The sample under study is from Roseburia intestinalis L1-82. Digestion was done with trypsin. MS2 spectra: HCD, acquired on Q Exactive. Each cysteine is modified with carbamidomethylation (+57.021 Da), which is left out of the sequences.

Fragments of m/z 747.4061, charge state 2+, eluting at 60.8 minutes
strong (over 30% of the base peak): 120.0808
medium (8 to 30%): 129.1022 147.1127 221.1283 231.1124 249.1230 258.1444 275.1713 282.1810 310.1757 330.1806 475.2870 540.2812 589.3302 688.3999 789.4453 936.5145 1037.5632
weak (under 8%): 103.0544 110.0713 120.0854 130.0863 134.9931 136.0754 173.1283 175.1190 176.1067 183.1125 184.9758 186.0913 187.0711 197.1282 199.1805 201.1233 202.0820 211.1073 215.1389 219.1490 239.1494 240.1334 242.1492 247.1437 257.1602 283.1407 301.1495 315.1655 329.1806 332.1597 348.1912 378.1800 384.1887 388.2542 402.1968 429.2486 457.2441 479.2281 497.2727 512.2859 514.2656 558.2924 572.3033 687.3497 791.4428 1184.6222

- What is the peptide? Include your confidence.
  (-17.03)-QVVFTFTVNSIQK [very high]

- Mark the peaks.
  120.08 is imm(F); 129.10 is y1-H2O; 130.09 is y1-NH3; 147.11 is y1; 173.13 is internal TV-CO; 183.11 is a2; 201.12 is internal TV; 202.08 is internal NS; 211.11 is b2; 219.15 is internal VF-CO; 221.13 is internal FT-CO; 231.11 is internal FT-H2O; 242.15 is internal IQ; 247.14 is internal VF; 249.12 is internal FT; 257.16 is y2-H2O; 258.14 is y2-NH3; 275.17 is y2; 282.18 is a3; 283.14 is internal VNS-H2O; 301.15 is internal VNS; 310.18 is b3; 315.17 is internal TVN; 329.18 is internal SIQ; 330.18 is internal VFT-H2O; 348.19 is internal VFT; 388.25 is y3; 402.20 is internal TVNS; 429.25 is a4; 457.24 is b4; 475.29 is y4; 540.28 is b5-H2O; 558.29 is b5; 572.30 is y5-NH3; 589.33 is y5; 687.35 is b6-H2O; 688.40 is y6; 789.45 is y7; 936.51 is y8; 1037.56 is y9; 1184.62 is y10

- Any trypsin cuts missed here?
  No missed sites.

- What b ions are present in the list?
  b2, b3, b4 and b5.

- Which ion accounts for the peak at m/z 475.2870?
  At m/z 475.2870 the ion is y4, which denotes the last 4 residues (SIQK), charge 1+.